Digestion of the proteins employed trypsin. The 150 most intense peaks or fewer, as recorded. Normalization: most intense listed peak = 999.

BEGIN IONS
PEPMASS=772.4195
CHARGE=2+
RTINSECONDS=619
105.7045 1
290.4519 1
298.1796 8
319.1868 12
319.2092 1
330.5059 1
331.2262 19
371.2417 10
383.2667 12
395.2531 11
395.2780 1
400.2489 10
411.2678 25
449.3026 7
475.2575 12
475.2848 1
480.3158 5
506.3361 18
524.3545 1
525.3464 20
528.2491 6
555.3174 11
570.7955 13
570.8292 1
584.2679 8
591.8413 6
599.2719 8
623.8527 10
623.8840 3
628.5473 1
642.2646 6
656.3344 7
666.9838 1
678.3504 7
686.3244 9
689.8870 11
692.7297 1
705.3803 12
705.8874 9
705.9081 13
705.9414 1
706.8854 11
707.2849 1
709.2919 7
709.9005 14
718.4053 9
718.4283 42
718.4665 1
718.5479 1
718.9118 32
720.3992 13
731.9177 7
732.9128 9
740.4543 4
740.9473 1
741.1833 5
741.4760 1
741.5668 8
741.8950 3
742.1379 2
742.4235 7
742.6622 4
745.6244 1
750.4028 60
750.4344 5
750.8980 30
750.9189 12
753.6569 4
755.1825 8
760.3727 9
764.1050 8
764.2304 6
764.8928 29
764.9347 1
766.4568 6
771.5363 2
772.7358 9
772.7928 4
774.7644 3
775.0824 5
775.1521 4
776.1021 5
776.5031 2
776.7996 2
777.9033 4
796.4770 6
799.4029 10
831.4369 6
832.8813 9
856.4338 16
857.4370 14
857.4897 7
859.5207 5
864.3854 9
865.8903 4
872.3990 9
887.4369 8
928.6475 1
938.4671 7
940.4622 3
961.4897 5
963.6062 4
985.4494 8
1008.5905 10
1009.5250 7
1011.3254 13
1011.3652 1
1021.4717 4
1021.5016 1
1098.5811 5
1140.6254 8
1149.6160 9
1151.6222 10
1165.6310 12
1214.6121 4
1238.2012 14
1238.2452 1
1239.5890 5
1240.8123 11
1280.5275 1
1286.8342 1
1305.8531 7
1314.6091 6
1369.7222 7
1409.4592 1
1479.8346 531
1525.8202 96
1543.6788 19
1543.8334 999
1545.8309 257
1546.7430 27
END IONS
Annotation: 1543.8334 -> precursor, 411.2678 -> b4, 331.2262 -> y2, 506.3361 -> b5-H2O, 856.4338 -> y7-NH3, 857.4370 -> y7-NH3 iso1, 383.2667 -> a4, 1149.6160 -> b11-CH4SO, 760.3727 -> y6, 686.3244 -> y5-NH3, 298.1796 -> b3, 1369.7222 -> b12, 766.4568 -> b7-H2O, 1098.5811 -> b10, 524.3545 -> b5
Best hit: TPVLLM(ox)LGQEDRR (confidence 0.60)
Observed mass: 1542.824 Da